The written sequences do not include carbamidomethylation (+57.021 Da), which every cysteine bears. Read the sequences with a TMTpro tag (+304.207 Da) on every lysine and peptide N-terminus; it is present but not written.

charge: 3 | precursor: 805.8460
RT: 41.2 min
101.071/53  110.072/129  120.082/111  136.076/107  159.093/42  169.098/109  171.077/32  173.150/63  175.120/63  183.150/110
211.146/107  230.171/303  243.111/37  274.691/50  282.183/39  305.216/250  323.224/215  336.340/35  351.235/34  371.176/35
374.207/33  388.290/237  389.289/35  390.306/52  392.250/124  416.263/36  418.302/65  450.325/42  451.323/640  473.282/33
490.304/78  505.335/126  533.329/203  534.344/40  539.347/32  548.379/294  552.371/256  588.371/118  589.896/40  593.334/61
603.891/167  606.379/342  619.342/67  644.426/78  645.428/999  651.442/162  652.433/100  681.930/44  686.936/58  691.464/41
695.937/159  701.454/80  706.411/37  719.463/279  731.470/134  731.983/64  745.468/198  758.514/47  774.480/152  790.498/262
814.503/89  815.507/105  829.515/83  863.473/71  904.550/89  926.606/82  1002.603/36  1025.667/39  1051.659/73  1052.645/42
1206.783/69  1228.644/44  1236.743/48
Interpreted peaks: 645.43: y3, 451.32: y1, 548.38: y2, 305.22: cleaved tag, 533.33: b2, 745.47: b8++, 603.89: b5++, 695.94: b7++, 774.48: b4, 505.34: a2, 829.52: b10++, 926.61: y6, 1206.78: b5, 418.30: b1, 686.94: b7-H2O++, 101.07: Q immonium, 390.31: a1, 274.69: y2++, 758.51: y4, 282.18: internal PAI, 1025.67: y7
Sequences that fit:
1. LDLQKPSVPAIPPK (prob. 0.99)
Formula: C94[13C]21H194N20[15N]6O28 | Theoretical neutral mass: 2414.5083 Da | Error: +3.3 ppm | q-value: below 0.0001 | Measured neutral mass: 2414.516 Da | Order not shown by the fragments: L3-Q4, P6-S7, P9-A10

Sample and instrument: organism=Mus musculus. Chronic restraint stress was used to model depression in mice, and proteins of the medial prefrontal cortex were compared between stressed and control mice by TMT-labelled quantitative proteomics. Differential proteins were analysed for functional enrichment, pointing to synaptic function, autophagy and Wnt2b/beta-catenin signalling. Experimental condition: material: medial prefrontal cortex. The peptides result from digestion with trypsin. Instrument = Orbitrap Fusion Lumos.